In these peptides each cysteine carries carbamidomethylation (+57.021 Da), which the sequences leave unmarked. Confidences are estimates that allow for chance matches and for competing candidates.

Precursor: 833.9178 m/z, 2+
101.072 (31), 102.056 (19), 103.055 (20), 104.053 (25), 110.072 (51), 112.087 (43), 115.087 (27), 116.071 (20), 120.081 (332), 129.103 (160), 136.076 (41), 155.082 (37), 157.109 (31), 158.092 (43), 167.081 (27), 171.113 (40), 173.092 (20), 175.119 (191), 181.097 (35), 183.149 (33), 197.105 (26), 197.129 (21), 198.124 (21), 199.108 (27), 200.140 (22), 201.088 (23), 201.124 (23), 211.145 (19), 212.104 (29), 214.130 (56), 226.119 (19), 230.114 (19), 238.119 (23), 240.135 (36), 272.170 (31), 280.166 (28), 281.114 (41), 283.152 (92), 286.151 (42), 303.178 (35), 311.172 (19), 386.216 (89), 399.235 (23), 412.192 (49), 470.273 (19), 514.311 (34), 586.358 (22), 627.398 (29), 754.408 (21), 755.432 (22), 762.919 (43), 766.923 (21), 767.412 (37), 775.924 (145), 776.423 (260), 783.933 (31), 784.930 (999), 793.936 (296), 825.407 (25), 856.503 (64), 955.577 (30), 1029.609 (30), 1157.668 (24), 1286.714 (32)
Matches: {"RGS(+79.97)EQGTLQTLLGAR": 0.90}
Modified residues: phosphorylation on S3
Mass error: +0.7 ppm
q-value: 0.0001
Protein's organism: Neurospora crassa
Matched peaks:
ion	m/z
parent-H3PO4(2+)	784.930
y1	175.119
b3-H3PO4	283.152
b2	214.130
b4-H3PO4	412.192
y1-NH3	158.092
imm(R-NH3)	112.087
y3-NH3	286.151
y3	303.178
y12	1286.714
y1-H2O	157.109
imm(Q)	101.072
y10	1029.609
b2-NH3	197.105
parent-NH3(2+)	825.407
y11	1157.668
y4-NH3	399.235
imm(E)	102.056

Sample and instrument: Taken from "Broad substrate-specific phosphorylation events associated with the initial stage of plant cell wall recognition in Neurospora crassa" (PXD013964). Biological source: Neurospora crassa. Recorded for this sample: strain: FGSC 2489; genotype: wild type; medium: Vogel's salts, pre-grown on 2% sucrose; treatment: D-glucose; dose: 2 mM; time: 2 minute; extract: IMAC phosphopeptide enrichment. The sample was digested using trypsin. Instrument of acquisition: Q Exactive.